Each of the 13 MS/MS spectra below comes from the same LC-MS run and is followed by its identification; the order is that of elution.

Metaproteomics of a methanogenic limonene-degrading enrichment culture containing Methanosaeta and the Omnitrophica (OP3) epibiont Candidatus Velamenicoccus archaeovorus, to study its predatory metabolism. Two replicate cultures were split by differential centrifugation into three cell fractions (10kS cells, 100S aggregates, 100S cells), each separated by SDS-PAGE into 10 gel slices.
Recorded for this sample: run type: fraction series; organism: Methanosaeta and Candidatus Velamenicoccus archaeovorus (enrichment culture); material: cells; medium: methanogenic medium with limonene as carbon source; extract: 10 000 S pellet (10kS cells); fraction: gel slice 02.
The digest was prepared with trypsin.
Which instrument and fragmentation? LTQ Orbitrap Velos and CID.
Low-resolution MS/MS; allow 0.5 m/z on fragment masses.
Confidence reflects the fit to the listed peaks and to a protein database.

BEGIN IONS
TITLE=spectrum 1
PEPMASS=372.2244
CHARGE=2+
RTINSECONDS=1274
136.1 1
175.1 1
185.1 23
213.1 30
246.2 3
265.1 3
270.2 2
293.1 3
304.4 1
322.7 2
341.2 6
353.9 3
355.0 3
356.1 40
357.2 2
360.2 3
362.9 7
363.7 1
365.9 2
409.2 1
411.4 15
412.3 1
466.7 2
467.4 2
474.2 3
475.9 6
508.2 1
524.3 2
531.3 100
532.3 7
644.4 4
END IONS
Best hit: VLGVEAR
Match confidence: 0.95
Could also be: none
Modified residues: none
Matched intensity: 63%
Residues the ladder does not order: V4-E5
Ion assignments:
y1: 175.1
a2: 185.1
b2: 213.1
y2: 246.2
b3: 270.2
a4: 341.2
y4: 474.2
y5: 531.3
y5 isotope: 532.3
y6: 644.4

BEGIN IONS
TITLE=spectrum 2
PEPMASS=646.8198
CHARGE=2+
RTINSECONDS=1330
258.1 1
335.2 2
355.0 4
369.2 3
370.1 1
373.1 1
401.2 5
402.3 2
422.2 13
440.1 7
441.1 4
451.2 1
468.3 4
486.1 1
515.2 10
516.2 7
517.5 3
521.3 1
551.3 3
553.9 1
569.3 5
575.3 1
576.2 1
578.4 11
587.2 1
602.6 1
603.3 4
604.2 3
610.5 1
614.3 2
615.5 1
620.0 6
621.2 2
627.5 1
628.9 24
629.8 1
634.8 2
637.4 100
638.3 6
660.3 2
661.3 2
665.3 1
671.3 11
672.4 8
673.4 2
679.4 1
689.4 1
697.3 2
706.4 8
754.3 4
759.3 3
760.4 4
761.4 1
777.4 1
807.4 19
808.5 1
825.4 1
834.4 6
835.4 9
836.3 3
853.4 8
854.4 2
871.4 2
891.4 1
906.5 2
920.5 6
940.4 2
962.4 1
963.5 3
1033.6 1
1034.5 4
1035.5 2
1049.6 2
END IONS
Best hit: ENELTQGVSSTK
Match confidence: 0.99
Could also be: none
Modified residues: none
Matched intensity: 50%
Residues the ladder does not order: E1-N2, G7-V8, S9-K12
Ion assignments:
b3-H2O: 355.0
y4: 422.2
b4-H2O: 468.3
b5-H2O: 569.3
y6: 578.4
prec-H2O++: 637.4
y7: 706.4
b7-H2O: 754.3
y8: 807.4
y8 isotope: 808.5
b8-H2O: 853.4
b8: 871.4
y9: 920.5
y10: 1049.6

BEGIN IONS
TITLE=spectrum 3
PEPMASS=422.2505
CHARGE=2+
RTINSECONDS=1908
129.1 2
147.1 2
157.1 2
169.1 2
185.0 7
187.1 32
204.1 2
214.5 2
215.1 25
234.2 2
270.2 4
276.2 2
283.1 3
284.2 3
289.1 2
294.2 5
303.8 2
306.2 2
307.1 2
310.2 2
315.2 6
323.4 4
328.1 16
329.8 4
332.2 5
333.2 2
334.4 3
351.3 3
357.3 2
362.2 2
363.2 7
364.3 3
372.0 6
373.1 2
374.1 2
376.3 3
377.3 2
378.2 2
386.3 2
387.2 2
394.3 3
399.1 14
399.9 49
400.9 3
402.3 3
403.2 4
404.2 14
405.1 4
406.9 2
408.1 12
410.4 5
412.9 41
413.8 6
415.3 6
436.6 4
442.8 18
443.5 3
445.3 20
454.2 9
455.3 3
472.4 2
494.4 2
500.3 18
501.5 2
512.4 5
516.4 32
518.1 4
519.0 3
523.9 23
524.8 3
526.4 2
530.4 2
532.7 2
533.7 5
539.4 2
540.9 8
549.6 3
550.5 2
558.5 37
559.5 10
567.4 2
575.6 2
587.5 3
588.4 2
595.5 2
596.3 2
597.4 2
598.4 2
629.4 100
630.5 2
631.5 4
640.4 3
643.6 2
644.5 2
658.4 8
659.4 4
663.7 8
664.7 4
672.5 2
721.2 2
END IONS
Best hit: DVLALQGK
Match confidence: 0.99
Could also be: none
Modified residues: none
Matched intensity: 41%
Residues the ladder does not order: D1-V2
Ion assignments:
y1: 147.1
a2: 187.1
b2: 215.1
b3: 328.1
y3: 332.2
b4: 399.1
prec-H2O++: 412.9
y4: 445.3
b5: 512.4
y5: 516.4
y6: 629.4
y6 isotope: 630.5
b6: 640.4

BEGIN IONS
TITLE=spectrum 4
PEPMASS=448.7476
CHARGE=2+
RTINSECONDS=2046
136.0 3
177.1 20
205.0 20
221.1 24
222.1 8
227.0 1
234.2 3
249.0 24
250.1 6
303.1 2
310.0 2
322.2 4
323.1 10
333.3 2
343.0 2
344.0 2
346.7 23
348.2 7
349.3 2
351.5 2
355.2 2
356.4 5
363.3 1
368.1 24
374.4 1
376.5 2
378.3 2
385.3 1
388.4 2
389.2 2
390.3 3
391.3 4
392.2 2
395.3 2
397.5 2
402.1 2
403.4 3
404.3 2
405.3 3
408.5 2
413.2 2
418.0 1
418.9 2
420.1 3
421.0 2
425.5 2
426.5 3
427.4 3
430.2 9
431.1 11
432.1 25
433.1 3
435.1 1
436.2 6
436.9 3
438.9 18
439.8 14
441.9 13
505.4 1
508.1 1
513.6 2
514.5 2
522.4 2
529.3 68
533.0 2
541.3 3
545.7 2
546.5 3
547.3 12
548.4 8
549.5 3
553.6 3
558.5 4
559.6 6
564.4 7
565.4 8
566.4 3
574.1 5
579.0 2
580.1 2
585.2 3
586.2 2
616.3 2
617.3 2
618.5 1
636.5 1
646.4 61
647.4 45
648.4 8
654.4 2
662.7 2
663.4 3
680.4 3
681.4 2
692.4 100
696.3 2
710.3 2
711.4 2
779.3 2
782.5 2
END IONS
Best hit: GFYPVVSK
Match confidence: 0.99
Could also be: none
Modified residues: none
Matched intensity: 40%
Residues the ladder does not order: G1-F2, S7-K8
Ion assignments:
Imm-Y: 136.0
a2: 177.1
b2: 205.0
y2: 234.2
y6++: 346.7
b3: 368.1
y4: 432.1
y4 isotope: 433.1
y5: 529.3
b5: 564.4
b6: 663.4
y6: 692.4

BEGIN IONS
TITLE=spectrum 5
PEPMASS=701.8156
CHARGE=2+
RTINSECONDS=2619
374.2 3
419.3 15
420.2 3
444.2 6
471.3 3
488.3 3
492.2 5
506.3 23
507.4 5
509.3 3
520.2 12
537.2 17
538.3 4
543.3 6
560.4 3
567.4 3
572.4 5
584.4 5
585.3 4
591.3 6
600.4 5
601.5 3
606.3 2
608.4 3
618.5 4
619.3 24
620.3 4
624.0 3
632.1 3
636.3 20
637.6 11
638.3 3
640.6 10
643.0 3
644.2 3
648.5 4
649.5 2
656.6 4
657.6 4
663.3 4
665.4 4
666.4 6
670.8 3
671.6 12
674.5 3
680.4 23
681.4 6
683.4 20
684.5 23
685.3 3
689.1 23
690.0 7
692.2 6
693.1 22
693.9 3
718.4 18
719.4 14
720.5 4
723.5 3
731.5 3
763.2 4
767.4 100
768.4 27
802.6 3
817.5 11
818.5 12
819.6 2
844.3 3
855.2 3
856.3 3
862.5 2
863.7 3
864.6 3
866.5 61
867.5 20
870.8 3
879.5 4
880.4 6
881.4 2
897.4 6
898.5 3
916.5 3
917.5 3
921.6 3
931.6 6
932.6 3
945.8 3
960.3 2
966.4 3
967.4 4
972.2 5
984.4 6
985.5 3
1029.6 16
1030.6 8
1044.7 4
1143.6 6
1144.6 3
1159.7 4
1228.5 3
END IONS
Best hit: AGMNYVSC[Propionamide]SPFR
Match confidence: 0.99
Could also be: none
Modified residues: propionamide on C8
Matched intensity: 57%
Residues the ladder does not order: A1-M3, P10-F11
Ion assignments:
b4: 374.2
y3: 419.3
y3 isotope: 420.2
y4-H2O: 488.3
y4: 506.3
y4 isotope: 507.4
a5: 509.3
b5-NH3: 520.2
b5: 537.2
b5 isotope: 538.3
b6-NH3: 619.3
b6-NH3 isotope: 620.3
b6: 636.3
y5-NH3: 663.3
y5: 680.4
y5 isotope: 681.4
prec-H2O++: 693.1
y6: 767.4
y6 isotope: 768.4
y7: 866.5
y7 isotope: 867.5
b8-NH3: 880.4
b8-NH3 isotope: 881.4
b8: 897.4
b8 isotope: 898.5
b9-H2O: 966.4
b9-NH3: 967.4
b9: 984.4
b9 isotope: 985.5
y8: 1029.6
y8 isotope: 1030.6
y9: 1143.6
y9 isotope: 1144.6
b11: 1228.5

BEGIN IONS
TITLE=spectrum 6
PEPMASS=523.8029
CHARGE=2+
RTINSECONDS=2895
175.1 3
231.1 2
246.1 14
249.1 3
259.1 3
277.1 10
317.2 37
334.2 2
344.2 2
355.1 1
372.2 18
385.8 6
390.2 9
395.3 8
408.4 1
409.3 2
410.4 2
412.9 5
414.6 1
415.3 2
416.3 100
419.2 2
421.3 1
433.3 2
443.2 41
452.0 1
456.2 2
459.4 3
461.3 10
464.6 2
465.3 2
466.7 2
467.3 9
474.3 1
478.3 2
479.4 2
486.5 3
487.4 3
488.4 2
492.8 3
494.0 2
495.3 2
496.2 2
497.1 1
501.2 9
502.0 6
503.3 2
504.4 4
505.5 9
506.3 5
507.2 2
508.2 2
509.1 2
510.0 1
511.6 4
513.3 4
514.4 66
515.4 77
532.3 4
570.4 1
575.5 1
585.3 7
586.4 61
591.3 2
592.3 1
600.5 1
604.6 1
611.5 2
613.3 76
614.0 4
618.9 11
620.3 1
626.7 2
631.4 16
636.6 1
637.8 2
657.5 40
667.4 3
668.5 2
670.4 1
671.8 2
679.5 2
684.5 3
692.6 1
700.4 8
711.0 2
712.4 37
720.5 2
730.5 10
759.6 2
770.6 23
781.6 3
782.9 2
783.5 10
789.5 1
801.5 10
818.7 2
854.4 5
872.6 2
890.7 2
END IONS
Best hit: EFLAAVVAAR
Match confidence: 0.99
Could also be: none
Modified residues: none
Matched intensity: 70%
Residues the ladder does not order: none
Ion assignments:
y1: 175.1
y2: 246.1
a2: 249.1
b2-H2O: 259.1
b2: 277.1
y3: 317.2
b3-H2O: 372.2
y8++: 385.8
b3: 390.2
y4: 416.3
b4-H2O: 443.2
y9++: 459.4
b4: 461.3
y5: 515.4
b5: 532.3
y6: 586.4
b6-H2O: 613.3
b6: 631.4
y7: 657.5
b7-H2O: 712.4
b7: 730.5
y8: 770.6
b8-H2O: 783.5
b8: 801.5
b9-H2O: 854.4
b9: 872.6

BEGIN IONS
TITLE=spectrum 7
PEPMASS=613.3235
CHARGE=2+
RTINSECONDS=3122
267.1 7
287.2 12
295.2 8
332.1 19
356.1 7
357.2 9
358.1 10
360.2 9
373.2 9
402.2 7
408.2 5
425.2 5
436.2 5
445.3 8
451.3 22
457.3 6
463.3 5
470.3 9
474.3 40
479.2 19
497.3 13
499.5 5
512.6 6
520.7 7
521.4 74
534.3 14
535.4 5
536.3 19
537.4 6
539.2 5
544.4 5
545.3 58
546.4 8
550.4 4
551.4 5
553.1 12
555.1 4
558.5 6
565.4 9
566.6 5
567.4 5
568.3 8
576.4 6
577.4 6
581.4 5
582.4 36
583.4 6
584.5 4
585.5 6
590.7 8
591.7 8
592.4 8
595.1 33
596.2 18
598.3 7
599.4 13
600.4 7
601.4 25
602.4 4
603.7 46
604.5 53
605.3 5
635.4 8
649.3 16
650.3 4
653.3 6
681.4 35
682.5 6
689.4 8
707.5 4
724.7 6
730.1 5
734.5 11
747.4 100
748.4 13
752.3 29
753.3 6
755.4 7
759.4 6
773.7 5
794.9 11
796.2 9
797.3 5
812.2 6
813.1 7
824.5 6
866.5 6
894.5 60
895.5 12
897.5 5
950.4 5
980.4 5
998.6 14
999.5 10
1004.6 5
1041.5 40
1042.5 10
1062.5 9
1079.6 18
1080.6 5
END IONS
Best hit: LAFFMAANNVK
Match confidence: 0.99
Could also be: none
Modified residues: none
Matched intensity: 52%
Residues the ladder does not order: L1-A2, M5-A6
Ion assignments:
b3: 332.1
y3: 360.2
a4: 451.3
y4-NH3: 457.3
y4: 474.3
b4: 479.2
y9++: 521.4
y5: 545.3
y5 isotope: 546.4
y6-H2O: 598.3
y6-NH3: 599.4
prec-H2O++: 604.5
b6: 681.4
b6 isotope: 682.5
b7-H2O: 734.5
y7: 747.4
y7 isotope: 748.4
b7: 752.3
b7 isotope: 753.3
b8: 866.5
y8: 894.5
y8 isotope: 895.5
b9: 980.4
y9: 1041.5
y9 isotope: 1042.5
b10-NH3: 1062.5
b10: 1079.6
b10 isotope: 1080.6

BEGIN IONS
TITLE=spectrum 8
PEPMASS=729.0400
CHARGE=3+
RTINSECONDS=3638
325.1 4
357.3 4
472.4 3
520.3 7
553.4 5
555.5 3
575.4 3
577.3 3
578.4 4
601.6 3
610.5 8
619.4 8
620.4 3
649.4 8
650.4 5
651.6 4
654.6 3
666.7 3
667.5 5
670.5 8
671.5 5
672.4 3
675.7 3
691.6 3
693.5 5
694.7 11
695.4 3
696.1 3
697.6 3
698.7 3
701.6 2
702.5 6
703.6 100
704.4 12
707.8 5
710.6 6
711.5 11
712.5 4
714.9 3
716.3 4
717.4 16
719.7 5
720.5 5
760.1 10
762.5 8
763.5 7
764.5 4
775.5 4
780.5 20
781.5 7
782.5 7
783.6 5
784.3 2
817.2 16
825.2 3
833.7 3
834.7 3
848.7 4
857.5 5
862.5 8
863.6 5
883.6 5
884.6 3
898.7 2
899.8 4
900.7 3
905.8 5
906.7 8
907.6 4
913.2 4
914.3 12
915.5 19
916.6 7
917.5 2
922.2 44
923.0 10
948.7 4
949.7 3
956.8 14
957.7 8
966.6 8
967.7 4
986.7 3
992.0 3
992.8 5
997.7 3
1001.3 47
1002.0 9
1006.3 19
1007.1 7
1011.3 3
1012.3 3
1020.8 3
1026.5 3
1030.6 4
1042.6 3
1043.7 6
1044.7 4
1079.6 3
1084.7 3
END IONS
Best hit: AISAPINIWNDQQDVM[Oxidation]VVR
Match confidence: 0.99
Could also be: none
Modified residues: oxidation on M16
Matched intensity: 48%
Residues the ladder does not order: A1-I2, S3-A4, P5-I6, N10-Q12, Q13-D14, M16-V17
Ion assignments:
y4: 520.3
y5: 619.4
y5 isotope: 620.4
b7-H2O: 649.4
b7: 667.5
y11++: 703.6
y6-NH3 or b13-H2O++: 717.4
y12++: 760.1
b8-H2O: 762.5
b8: 780.5
b8 isotope: 781.5
y13++: 817.2
y7: 862.5
y7 isotope: 863.6
y15++: 922.2
b17++: 956.8
b9: 966.6
b9 isotope: 967.7
y17++: 1001.3
b18++: 1006.3

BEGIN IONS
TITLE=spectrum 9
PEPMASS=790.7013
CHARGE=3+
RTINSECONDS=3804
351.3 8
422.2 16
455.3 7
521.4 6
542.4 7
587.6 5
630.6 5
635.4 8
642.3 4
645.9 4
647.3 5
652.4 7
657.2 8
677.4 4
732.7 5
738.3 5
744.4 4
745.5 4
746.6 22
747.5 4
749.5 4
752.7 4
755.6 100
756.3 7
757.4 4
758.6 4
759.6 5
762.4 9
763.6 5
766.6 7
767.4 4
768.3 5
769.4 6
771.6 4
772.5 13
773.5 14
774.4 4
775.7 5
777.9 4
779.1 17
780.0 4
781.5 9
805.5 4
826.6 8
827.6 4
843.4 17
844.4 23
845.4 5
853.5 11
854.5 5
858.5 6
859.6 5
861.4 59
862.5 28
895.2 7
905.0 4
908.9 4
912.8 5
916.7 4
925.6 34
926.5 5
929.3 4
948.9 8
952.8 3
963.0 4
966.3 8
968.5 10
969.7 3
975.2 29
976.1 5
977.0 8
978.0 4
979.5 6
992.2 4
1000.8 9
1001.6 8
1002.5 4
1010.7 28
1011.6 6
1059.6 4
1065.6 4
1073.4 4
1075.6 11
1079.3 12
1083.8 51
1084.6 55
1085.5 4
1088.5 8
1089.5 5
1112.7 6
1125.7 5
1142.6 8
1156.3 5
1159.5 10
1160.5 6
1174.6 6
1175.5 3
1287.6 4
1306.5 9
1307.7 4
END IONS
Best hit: FTAGNGVDVPDTLDDSNMVAFGK
Match confidence: 0.99
Could also be: none
Modified residues: none
Matched intensity: 49%
Residues the ladder does not order: F1-V7, P10-T12, S16-N17, F21-K23
Ion assignments:
y3: 351.3
y4: 422.2
y5: 521.4
y6-NH3 or b13-H2O++: 635.4
b7: 647.3
y6: 652.4
b8-H2O: 744.4
y14-H2O++: 746.6
y14++: 755.6
b8: 762.4
b8 isotope: 763.6
b9-H2O: 843.4
b9-NH3: 844.4
b9-NH3 isotope: 845.4
y8: 853.5
y8 isotope: 854.5
b9: 861.4
b18++: 925.6
y9: 968.5
y9 isotope: 969.7
b19++: 975.2
b20++: 1010.7
y10-H2O: 1065.6
b21++ or y10: 1083.8
b12: 1174.6
b12 isotope: 1175.5
b13: 1287.6

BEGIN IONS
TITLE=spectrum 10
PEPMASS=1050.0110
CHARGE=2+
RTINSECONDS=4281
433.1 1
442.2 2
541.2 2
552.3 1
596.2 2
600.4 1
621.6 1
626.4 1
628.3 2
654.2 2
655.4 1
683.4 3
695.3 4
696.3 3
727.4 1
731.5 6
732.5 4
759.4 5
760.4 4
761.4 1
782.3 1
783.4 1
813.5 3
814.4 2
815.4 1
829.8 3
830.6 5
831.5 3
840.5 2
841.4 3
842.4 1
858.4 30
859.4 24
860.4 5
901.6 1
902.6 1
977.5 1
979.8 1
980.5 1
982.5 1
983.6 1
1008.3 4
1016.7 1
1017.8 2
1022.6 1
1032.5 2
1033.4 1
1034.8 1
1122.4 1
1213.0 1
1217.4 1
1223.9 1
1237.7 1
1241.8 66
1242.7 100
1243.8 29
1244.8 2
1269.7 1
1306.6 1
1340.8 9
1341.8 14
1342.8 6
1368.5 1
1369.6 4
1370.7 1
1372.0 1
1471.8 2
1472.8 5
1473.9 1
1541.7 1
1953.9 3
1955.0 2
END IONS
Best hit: YYDWMVPQDAVGDSVLIK
Match confidence: 0.90
Could also be: none
Modified residues: none
Matched intensity: 33%
Residues the ladder does not order: Y1-D3, W4-M5, P7-A10, G12-K18
Ion assignments:
y7: 731.5
b5: 759.4
y8-NH3: 813.5
y15++: 829.8
y8: 830.6
y8 isotope: 831.5
b6-H2O: 840.5
b6-NH3: 841.4
b6-NH3 isotope: 842.4
b6: 858.4
y12: 1241.8
y13: 1340.8

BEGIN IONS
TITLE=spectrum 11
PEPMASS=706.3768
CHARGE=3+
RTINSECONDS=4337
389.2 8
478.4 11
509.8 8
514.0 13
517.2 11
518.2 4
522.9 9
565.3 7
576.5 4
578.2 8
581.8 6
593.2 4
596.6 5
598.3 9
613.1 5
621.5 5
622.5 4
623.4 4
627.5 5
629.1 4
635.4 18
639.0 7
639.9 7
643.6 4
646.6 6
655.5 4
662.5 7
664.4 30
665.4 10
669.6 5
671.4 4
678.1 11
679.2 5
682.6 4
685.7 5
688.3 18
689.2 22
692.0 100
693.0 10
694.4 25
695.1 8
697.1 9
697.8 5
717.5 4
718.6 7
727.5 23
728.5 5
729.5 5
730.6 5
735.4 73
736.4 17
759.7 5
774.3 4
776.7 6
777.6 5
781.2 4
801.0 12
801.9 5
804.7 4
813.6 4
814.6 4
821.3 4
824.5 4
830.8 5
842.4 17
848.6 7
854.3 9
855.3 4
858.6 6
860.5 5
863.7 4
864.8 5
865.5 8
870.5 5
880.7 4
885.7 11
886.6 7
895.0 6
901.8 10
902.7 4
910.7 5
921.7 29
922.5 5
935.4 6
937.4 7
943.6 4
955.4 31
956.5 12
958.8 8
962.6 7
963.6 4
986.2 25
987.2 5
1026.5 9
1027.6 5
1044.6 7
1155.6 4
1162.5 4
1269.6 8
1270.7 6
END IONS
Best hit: SPSIESQLIAENIAFQLEK
Match confidence: 0.99
Could also be: none
Modified residues: none
Matched intensity: 52%
Residues the ladder does not order: S1-L8
Ion assignments:
y3: 389.2
b9++: 478.4
b10++ or b5: 514.0
y4: 517.2
y4 isotope: 518.2
b11++: 578.2
b12++: 635.4
y5: 664.4
y5 isotope: 665.4
b13++: 692.0
b14++: 727.5
y6: 735.4
y6 isotope: 736.4
b15++: 801.0
b8: 842.4
y7: 848.6
b17++: 921.7
b9: 955.4
b9 isotope: 956.5
y8: 962.6
y8 isotope: 963.6
b18++: 986.2
b10: 1026.5
b10 isotope: 1027.6
b11: 1155.6
y10: 1162.5
b12: 1269.6
b12 isotope: 1270.7

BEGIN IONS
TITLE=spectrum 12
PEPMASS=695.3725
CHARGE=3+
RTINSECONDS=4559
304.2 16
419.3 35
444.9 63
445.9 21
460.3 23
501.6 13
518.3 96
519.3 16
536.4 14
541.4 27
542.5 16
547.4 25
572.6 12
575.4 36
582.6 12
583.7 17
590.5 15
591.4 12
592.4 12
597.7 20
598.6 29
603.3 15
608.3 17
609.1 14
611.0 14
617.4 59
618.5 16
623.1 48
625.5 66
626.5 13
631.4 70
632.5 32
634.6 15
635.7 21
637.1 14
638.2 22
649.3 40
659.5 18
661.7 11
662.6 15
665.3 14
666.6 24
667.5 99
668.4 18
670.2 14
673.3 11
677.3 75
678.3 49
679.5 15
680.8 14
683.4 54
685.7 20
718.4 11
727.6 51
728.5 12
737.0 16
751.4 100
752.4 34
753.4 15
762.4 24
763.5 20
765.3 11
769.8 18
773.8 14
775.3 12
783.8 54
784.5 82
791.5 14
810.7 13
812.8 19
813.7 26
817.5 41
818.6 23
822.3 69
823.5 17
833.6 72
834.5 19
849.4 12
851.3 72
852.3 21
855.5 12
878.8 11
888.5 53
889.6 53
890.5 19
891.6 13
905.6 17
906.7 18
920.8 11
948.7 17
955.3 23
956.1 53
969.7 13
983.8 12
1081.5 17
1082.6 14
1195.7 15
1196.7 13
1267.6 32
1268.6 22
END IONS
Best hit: TSYLAILSAAASLAGFSDAVR
Match confidence: 0.99
Could also be: none
Modified residues: none
Matched intensity: 21%
Residues the ladder does not order: T1-S2, Y3-L4, A9-S12, G15-S17, D18-R21
Ion assignments:
y4: 460.3
b5: 536.4
y5 or y11++: 547.4
b12++: 575.4
b13-H2O++: 623.1
b6: 649.3
b14++: 667.5
y15++: 718.4
y7: 751.4
y7 isotope: 752.4
b7: 762.4
y17++: 810.7
y8: 822.3
y8 isotope: 823.5
b8: 849.4
y19++: 948.7

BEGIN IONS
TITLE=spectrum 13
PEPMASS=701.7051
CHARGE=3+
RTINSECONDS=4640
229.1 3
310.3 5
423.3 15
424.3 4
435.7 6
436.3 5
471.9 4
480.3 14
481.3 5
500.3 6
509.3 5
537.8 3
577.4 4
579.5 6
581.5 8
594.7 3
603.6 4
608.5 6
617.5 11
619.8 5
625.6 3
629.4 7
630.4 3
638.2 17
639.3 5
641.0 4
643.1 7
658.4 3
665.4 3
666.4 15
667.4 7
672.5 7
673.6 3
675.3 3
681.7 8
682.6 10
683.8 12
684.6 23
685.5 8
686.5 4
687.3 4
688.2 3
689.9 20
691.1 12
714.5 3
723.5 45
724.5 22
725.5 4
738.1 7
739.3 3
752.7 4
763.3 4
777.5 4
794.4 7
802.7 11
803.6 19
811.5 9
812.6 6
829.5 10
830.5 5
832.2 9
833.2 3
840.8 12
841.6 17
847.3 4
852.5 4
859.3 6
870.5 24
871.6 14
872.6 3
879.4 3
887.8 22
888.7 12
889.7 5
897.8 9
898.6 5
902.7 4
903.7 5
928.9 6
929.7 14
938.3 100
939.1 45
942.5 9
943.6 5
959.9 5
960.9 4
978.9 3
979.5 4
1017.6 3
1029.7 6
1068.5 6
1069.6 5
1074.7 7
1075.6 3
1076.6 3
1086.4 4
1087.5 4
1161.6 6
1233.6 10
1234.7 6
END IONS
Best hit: DITGLETVLSGFFGSVGLYK
Match confidence: 0.99
Could also be: none
Modified residues: none
Matched intensity: 55%
Residues the ladder does not order: D1-I2, G4-L5, T7-V8, Y19-K20
Ion assignments:
y2: 310.3
y3: 423.3
y3 isotope: 424.3
y4: 480.3
y4 isotope: 481.3
b5: 500.3
y10++: 537.8
y5: 579.5
y11++: 581.5
b12++: 617.5
y12++: 638.2
y6: 666.4
y6 isotope: 667.4
y7: 723.5
y7 isotope: 724.5
y14++: 738.1
y15++: 802.7
b16-H2O++: 803.6
b8-H2O: 811.5
b8: 829.5
b8 isotope: 830.5
b17-H2O++: 832.2
b17++: 840.8
y8-H2O: 852.5
y8: 870.5
y8 isotope: 871.6
y17++: 887.8
b18++: 897.8
y18++: 938.3
b9: 942.5
b9 isotope: 943.6
y9: 1017.6
b10: 1029.7
y10: 1074.7
y10 isotope: 1075.6
y11: 1161.6
b12: 1233.6
b12 isotope: 1234.7